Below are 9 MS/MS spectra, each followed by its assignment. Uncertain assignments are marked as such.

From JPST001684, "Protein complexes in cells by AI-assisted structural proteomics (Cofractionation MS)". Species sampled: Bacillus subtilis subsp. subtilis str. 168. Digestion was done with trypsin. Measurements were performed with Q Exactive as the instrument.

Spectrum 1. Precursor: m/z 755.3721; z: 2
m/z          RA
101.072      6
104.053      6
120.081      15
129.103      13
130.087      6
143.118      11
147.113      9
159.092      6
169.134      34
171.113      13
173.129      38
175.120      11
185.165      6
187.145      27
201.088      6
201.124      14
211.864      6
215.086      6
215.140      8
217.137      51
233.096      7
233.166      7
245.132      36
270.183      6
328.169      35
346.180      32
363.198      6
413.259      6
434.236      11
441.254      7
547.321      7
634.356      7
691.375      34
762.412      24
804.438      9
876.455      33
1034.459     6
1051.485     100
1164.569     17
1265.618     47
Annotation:
  175.120 y1 +R
  363.198 y3 +TS
  434.236 y4 +A
  547.321 y5 +I
  634.356 y6 +S
  691.375 y7 +G
  762.412 y8 +A
  1051.485 y10 +C[+71.0371]N[+0.9840]
  1164.569 y11 +I
  1265.618 y12 +T
  245.132 b2 +IM
  346.180 b3 +T
  1034.459 y10-NH3
  328.169 b3-H2O
  441.254 b4-H2O
  217.137 a2
  173.129 internal SI-CO
  187.145 internal TI-CO
  201.124 internal SI
  215.086 internal MT-H2O
  215.140 internal TI
  233.096 internal MT
  104.053 M immonium
Call: IMTIC[+71.0371]N[+0.9840]AGSIATSR
Chance of being right: 90%
Not ruled out: none

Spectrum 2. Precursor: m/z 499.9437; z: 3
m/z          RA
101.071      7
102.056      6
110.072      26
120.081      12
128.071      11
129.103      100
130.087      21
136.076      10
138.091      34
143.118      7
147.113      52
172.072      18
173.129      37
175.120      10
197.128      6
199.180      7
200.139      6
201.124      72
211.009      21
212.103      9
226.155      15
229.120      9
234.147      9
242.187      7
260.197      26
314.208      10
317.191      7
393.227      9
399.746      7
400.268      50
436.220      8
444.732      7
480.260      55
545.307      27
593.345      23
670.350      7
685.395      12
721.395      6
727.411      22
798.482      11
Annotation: -
Call: unidentified

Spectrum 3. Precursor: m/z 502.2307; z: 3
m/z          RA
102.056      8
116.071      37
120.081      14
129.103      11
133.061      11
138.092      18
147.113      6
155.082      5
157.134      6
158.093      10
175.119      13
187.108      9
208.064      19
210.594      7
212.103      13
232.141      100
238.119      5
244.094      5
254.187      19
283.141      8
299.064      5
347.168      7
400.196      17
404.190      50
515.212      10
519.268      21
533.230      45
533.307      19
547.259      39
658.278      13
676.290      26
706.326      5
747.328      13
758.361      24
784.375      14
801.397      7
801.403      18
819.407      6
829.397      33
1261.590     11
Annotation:
  175.119 y1 +R
  232.141 y2 +G
  347.168 y3 +D
  404.190 y4 +G
  533.230 y5 +E
  676.290 y6 +E(+14.02)
  747.328 y7 +A
  1261.590 y11
  244.094 b2 +DQ
  400.196 b3 +R
  547.259 b4 +F
  758.361 b6 +PN
  829.397 b7 +A
  158.093 y1-NH3
  658.278 y6-H2O
  519.268 a4
  801.403 a7
  212.103 internal PN
  283.141 internal PNA
  102.056 E immonium
  120.081 F immonium
Call: DQRFPNAE(+14.02)EGDGR
Chance of being right: 90%
Not ruled out: none

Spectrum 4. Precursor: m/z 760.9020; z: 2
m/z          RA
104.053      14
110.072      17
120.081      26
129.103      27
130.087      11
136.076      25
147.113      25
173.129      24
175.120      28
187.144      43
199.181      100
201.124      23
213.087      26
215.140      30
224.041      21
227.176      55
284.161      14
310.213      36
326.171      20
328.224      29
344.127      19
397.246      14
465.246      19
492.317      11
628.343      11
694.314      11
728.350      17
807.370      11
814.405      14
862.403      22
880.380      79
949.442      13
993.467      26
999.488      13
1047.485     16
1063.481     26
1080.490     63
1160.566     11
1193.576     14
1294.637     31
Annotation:
  147.113 y1 +K
  465.246 y4 +AGW(+3.99)
  694.314 y6 +ND
  880.380 y8 +GE
  993.467 y9 +I
  1080.490 y10 +S
  1193.576 y11 +L
  1294.637 y12 +T
  227.176 b2 +LI
  328.224 b3 +T
  129.103 y1-H2O
  130.087 y1-NH3
  1063.481 y10-NH3
  310.213 b3-H2O
  199.181 a2
  173.129 internal LS-CO
  187.144 internal IT-CO
  201.124 internal LS
  215.140 internal IT
Call: LITLSIGENDAGW(+3.99)K
Chance of being right: 85%
Not ruled out: none

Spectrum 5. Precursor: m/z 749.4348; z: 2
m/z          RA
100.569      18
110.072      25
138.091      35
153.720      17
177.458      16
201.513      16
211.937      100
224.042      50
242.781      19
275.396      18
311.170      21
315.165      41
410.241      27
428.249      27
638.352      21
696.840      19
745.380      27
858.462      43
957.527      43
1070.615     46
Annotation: -
Call: none found

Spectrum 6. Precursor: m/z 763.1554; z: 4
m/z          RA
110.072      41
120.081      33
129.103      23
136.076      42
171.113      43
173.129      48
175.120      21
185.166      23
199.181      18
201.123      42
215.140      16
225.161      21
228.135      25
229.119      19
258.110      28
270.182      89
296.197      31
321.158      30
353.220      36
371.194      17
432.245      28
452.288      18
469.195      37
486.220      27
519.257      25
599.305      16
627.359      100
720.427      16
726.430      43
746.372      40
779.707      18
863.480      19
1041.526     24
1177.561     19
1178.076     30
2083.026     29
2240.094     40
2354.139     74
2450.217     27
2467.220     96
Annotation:
  175.120 y1 +R
  627.359 y6
  726.430 y7 +V
  863.480 y8 +H
  432.245 y8++
  1041.526 y19++
  2240.094 y21 +GT
  2354.139 y22 +N
  1177.561 y22++
  2467.220 y23 +L
  171.113 b2 +IG
  270.182 b3 +V
  2450.217 y23-NH3
  173.129 internal TV-CO
  201.123 internal TV
  215.140 internal LT
  228.135 internal LN
  229.119 internal DI
  110.072 H immonium
Call: IGVLTVLNGTTDEE(+14.02)TAKDIAMHVAAVNPR
Chance of being right: 10%
Not ruled out: IGVLTVLNGTTDE(+14.02)ETAKDIAMHVAAVNPR (prob. 10%); IGVLTVLNGTTDEETAKD(+14.02)IAMHVAAVNPR (prob. 5%); IGVLTVLNGTTD(+14.02)EETAKDIAMHVAAVNPR (prob. 5%)
The site of the modification is ambiguous.

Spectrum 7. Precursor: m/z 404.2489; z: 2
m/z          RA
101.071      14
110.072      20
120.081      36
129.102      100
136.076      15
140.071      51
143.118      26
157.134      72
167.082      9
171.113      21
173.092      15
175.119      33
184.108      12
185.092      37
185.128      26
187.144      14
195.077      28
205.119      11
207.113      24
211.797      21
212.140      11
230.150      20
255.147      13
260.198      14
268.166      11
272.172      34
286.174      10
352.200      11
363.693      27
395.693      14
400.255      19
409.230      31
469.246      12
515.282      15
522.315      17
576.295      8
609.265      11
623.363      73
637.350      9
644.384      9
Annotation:
  175.119 y1 +R
  272.172 y2 +P
  409.230 y3 +H
  522.315 y4 +L
  623.363 y5 +T
  185.128 b2 +AL
  286.174 b3 +T
  255.147 y2-NH3
  268.166 b3-H2O
  157.134 a2
  352.200 internal TLH
  110.072 H immonium
Call: ALTLHPR
Chance of being right: 90%
Not ruled out: none

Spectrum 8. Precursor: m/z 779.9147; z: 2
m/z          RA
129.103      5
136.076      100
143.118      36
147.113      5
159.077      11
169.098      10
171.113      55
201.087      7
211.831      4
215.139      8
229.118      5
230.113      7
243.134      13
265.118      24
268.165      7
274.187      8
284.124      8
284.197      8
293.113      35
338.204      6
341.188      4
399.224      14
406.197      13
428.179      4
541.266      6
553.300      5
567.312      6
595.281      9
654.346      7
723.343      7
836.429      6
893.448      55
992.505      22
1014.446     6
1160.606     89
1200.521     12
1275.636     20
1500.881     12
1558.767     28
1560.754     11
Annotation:
  595.281 y5
  723.343 y6 +Q
  836.429 y7 +L
  893.448 y8 +G
  1160.606 y11 +PAV
  1275.636 y12 +D
  171.113 b2 +AV
  284.197 b3 +I
  399.224 b4 +D
  567.312 b6 +PA
  143.118 a2
  169.098 internal PA
  201.087 internal Q(+0.98)A
  229.118 internal ID
  265.118 internal YQ(+0.98)-CO
  268.165 internal PAV
  284.124 internal DPA
  293.113 internal YQ(+0.98)
  136.076 Y immonium
Call: AVIDPAVGLQGYQ(+0.98)AR
Chance of being right: 85%
Not ruled out: none

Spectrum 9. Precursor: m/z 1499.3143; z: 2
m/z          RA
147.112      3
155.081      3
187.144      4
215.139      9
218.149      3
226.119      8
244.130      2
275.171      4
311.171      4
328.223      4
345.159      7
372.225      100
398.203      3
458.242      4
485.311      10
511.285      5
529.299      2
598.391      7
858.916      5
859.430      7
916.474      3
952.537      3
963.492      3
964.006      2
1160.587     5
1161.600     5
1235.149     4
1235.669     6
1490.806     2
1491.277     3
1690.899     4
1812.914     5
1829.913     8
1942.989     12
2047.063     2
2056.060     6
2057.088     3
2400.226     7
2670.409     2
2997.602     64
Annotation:
  147.112 y1 +K
  218.149 y2 +A
  275.171 y3 +G
  372.225 y4 +P
  485.311 y5 +I
  598.391 y6 +L
  1235.149 y24++
  2670.409 y26 +SN
  215.139 b2 +TL
  328.223 b3 +I
  529.299 b5 +SN
  952.537 b9
  1160.587 b11 +AD[+21.9819]
  1829.913 b18
  1942.989 b19 +L
  2056.060 b20 +I
  2400.226 b23 +C[+71.0371]AV
  511.285 b5-H2O
  1812.914 b18-NH3
  187.144 a2
  1490.806 p-NH3++
  2997.602 p
  155.081 internal PG
  226.119 internal PGA
  311.171 internal NPV
  345.159 internal C[+71.0371]AV
  398.203 internal SNPV
  458.242 internal IC[+71.0371]AV
Call: TLISNPVNIADAVAEADLLIC(+71.04)AVLIPGAK + a sodium ion in place of a proton (+21.982 Da) (site open)
Chance of being right: 40%
Not ruled out: none